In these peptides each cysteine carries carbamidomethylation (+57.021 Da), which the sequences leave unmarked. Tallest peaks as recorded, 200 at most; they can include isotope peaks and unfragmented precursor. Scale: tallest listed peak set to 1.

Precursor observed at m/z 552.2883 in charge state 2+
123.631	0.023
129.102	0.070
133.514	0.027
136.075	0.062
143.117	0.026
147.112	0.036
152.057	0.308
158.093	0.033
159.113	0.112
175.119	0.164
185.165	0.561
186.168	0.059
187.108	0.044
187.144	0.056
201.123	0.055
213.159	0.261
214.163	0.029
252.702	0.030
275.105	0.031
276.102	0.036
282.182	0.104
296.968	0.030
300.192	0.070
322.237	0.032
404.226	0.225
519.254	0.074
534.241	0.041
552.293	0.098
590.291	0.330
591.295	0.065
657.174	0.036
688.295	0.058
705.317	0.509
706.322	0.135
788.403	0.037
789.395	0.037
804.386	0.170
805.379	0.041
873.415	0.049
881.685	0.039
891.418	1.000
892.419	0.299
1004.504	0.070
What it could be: {"VLSVDADTQR": "secure, 99%"}
Molecular formula: C45H78N14O18
Calculated mass: 1102.5619 Da
Precursor mass error: +0.2 ppm
Intensity explained: 82%
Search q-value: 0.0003
Order not fixed by the main ion series: T8-Q9
Peak annotations: 175.119: y1 +R, 404.226: y3 +TQ, 519.254: y4 +D, 590.291: y5 +A, 705.317: y6 +D, 804.386: y7 +V, 891.418: y8 +S, 1004.504: y9 +L, 213.159: b2 +VL, 300.192: b3 +S, 158.093: y1-NH3, 688.295: y6-NH3, 873.415: y8-H2O, 282.182: b3-H2O, 185.165: a2, 552.293: prec++, 159.113: int SV-CO, 187.108: int SV, 201.123: int LS, 186.168: a2 iso1, 214.163: b2 iso1, 591.295: y5 iso1, 706.322: y6 iso1, 892.419: y8 iso1

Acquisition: For digestion, trypsin was used. Spectra were acquired by HCD fragmentation; the instrument was Q Exactive HF.